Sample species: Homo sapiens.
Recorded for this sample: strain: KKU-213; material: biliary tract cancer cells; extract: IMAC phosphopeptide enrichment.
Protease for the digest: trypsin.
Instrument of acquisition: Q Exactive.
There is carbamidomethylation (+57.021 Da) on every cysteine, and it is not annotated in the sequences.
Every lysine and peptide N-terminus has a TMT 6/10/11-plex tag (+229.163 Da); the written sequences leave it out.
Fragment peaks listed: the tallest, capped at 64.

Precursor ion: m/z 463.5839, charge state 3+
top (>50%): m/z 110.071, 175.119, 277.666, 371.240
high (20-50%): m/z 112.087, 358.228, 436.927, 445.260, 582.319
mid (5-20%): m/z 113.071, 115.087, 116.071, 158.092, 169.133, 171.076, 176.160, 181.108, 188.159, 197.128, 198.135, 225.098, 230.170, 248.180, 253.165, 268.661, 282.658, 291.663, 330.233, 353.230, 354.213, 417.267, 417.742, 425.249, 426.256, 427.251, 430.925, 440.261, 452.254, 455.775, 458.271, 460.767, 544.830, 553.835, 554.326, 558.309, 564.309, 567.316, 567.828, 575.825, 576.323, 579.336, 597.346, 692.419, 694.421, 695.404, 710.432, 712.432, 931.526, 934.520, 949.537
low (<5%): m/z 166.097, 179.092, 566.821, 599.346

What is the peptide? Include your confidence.
1. QSHLRS[Phospho]PVR - 0.99

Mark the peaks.
175.119 y1, 110.071 immonium H, 371.240 y3, 582.319 b3, 445.260 b2, 358.228 b1, 112.087 immonium R-NH3, 554.326 a3, 440.261 y4-H3PO4, 230.170 cleaved tag, 169.133 int. PV-CO, 430.925 prec-H3PO4³⁺, 158.092 y1-NH3, 291.663 b3²⁺, 426.256 b5²⁺, 460.767 b6-H3PO4²⁺, 695.404 b4, 330.233 a1, 417.267 a2, 427.251 b2-H2O, 354.213 y3-NH3, 225.098 int. SH, 417.742 b5-NH3²⁺, 564.309 b3-H2O, 197.128 int. PV, 353.230 y3-H2O, 282.658 b3-H2O²⁺

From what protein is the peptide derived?
Mitotic deacetylase-associated SANT domain protein (MIDEAS, Q6PJG2), residues 631 to 639.

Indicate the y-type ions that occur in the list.
y1 and y3.

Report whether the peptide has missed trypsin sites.
1 (after R5).

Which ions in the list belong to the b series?
b1, b2, b3, b4 and b5.